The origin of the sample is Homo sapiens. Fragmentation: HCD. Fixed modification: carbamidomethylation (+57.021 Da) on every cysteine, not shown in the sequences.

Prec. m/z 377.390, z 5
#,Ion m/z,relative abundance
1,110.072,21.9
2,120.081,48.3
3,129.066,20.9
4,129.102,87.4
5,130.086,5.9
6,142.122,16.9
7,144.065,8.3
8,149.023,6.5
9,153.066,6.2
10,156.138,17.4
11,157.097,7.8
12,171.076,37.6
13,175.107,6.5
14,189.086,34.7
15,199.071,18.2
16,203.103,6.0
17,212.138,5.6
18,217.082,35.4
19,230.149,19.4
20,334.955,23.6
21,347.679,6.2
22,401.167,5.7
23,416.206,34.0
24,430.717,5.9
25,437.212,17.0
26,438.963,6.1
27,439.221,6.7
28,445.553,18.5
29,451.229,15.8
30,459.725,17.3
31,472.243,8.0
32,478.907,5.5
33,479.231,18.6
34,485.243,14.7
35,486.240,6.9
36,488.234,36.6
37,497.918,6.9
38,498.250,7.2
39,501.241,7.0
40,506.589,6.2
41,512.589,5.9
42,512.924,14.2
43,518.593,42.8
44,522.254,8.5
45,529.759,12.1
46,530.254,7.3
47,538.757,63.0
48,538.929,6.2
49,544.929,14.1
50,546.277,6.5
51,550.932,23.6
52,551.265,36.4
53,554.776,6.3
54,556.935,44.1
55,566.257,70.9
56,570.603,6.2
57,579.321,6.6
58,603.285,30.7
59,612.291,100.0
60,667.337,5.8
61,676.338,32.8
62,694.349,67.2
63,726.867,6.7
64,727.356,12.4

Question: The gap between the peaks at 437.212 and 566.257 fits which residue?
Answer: The two peaks differ by 129.045; this matches glutamate (E), residue mass 129.043.

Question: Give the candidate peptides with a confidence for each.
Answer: LTDTTKFTGSHKERFD
Match confidence: secure

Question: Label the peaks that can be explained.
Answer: 612.291 = y10^2, 566.257 = y4, 694.349 = y5, 538.757 = y9^2, 120.081 = F immonium, 556.935 = y14^3, 518.593 = y13^3, 488.234 = y8^2, 217.082 = int(TD), 189.086 = int(TD-CO), 416.206 = y6^2, 676.338 = y11^2, 603.285 = y10-H2O^2, 110.072 = H immonium, 230.149 = int(TK), 479.231 = y8-H2O^2, 199.071 = int(TD-H2O), 459.725 = y7^2, 437.212 = y3, 451.229 = y11^3, 726.867 = y12^2, 175.107 = int(TT-CO), 347.679 = y5^2, 203.103 = int(TT), 667.337 = y11-H2O^2, 212.138 = int(TK-H2O)

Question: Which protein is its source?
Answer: Tubulin polymerization-promoting protein (TPPP, O94811), residues 166 to 181.

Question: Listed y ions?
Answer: y3, y4, y5, y6, y7, y8, y9, y10, y11, y12, y13 and y14.